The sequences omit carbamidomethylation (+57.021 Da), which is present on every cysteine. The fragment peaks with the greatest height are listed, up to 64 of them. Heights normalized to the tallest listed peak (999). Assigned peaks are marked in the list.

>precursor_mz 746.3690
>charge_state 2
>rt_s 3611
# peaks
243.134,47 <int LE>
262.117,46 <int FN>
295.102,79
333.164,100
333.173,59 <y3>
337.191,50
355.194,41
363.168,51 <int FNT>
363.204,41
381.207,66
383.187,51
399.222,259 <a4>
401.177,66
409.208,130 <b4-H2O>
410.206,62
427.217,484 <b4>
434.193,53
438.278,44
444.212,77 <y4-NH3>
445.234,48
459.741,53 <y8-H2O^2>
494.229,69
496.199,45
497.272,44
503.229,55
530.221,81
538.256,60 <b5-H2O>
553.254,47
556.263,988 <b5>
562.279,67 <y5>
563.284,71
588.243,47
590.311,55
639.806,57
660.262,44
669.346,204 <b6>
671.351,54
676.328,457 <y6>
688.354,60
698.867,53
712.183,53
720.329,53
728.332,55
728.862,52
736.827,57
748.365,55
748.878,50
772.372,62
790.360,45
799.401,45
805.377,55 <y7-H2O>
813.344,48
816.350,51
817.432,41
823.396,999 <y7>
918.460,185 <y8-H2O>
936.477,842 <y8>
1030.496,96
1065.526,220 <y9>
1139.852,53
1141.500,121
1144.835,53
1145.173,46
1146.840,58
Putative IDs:
  [Glu->pyro-Glu]-ETTLEIFNTQDAK, moderate
Measured neutral mass: 1490.723 Da

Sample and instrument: Origin (species): Flavobacterium johnsoniae. Recorded for this sample: medium: CYE medium. Enzymatic digestion was performed using trypsin. Run on timsTOF Pro.